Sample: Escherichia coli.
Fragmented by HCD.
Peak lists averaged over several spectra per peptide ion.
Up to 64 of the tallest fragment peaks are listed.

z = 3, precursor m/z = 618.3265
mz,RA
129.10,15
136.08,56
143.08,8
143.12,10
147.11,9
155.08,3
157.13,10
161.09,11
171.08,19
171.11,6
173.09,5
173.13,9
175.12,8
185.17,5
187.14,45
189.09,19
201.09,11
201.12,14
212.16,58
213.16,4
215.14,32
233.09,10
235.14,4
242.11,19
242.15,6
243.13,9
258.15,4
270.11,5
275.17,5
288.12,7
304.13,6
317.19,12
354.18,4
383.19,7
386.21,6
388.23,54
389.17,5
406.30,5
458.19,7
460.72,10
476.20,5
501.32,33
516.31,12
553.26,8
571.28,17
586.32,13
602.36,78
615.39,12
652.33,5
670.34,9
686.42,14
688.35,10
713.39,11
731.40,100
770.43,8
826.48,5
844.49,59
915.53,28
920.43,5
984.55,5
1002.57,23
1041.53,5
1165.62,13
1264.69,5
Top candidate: STAESIVYSALETLAQR[Methyl] (prob. 99%)
Chemical formula: C80H133N21O29; Share of listed intensity explained: 74%; Protein: Small ribosomal subunit protein uS7 (rpsG, P02359); Location: 37-53; Stretches of unproven order: S1-T2, A3-E4, Q16-R17
Peak identities:
ion	m/z
imm(Y)	136.08
internal TA-H2O	155.08
a2	161.09
b2-H2O	171.08
internal TA	173.09
internal SI-CO	173.13
internal IV-CO	185.17
internal TL-CO	187.14
b2	189.09
internal AE	201.09
internal SI	201.12
internal IV	213.16
internal TL	215.14
b3-H2O	242.11
internal LE	243.13
internal AES-H2O	270.11
internal AES	288.12
y2	317.19
y3	388.23
b4	389.17
b5-H2O	458.19
b5	476.20
y4	501.32
b6-H2O	571.28
y5	602.36
b7-H2O	670.34
b7	688.35
y6-H2O	713.39
y6	731.40
y7-H2O	826.48
y7	844.49
y8	915.53
b9-H2O	920.43
y9-H2O	984.55
y9	1002.57
y10	1165.62
y11	1264.69